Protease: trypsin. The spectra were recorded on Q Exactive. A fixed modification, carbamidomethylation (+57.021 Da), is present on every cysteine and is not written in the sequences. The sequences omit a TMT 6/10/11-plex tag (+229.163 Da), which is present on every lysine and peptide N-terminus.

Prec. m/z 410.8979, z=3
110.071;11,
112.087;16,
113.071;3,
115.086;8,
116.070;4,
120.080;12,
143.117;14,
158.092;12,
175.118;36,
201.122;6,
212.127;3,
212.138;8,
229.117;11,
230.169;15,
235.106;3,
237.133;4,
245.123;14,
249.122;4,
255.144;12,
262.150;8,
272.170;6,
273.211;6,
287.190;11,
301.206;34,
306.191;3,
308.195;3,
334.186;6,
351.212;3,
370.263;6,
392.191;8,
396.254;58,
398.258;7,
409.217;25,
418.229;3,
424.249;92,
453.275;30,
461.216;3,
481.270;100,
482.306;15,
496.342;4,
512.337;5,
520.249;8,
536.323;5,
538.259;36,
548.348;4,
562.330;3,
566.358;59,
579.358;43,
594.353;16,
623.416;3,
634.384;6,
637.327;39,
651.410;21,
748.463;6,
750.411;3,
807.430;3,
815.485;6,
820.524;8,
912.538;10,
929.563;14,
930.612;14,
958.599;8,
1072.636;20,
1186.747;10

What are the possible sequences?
{"GHGIVEFSR": "99%"}

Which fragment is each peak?
175.118 y1 | 262.150 y2 | 409.217 y3 | 538.259 y4 | 637.327 y5 | 750.411 y6 | 807.430 y7 | 287.190 b1 | 424.249 b2 | 481.270 b3 | 594.353 b4 | 158.092 y1-NH3 | 245.123 y2-NH3 | 392.191 y3-NH3 | 520.249 y4-H2O | 396.254 a2 | 453.275 a3 | 566.358 a4 | 201.122 int. VE-CO | 229.117 int. VE | 235.106 int. FS | 110.071 imm. H | 112.087 imm. R-NH3 | 120.080 imm. F | 230.169 whole tag

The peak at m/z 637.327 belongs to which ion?
What appears at m/z 637.327 is y5, namely the last 5 residues (VEFSR), charge 1+.

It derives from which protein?
RRM domain-containing protein (NEMVEDRAFT_v1g112507, A7SBS2), residues 124 to 132.